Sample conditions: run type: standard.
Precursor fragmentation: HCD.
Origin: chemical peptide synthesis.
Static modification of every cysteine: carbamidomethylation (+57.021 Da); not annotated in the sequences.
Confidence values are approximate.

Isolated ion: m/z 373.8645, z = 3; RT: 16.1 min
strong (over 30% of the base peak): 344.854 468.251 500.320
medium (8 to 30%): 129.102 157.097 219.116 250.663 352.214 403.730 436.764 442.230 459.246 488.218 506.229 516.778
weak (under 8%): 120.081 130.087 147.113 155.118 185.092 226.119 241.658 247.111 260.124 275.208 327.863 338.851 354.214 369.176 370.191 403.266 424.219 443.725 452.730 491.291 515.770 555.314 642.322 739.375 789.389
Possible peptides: {"SPETRPSAFK": 0.90}
PTMs: none
Elemental formula: C49H78N14O16
Calculated mass: 1118.5720 Da
Error: -0.3 ppm
Intensity explained: 52%
Backbone bonds with an ion: 4 of 9
Measured neutral mass: 1118.572 Da
Peak assignments:
344.85	y9³⁺
468.25	y8²⁺
516.78	y9²⁺
403.73	y7²⁺
157.10	a2
129.10	y1-H2O
459.25	y8-H2O²⁺
147.11	y1
120.08	F immonium
185.09	b2
130.09	y1-NH3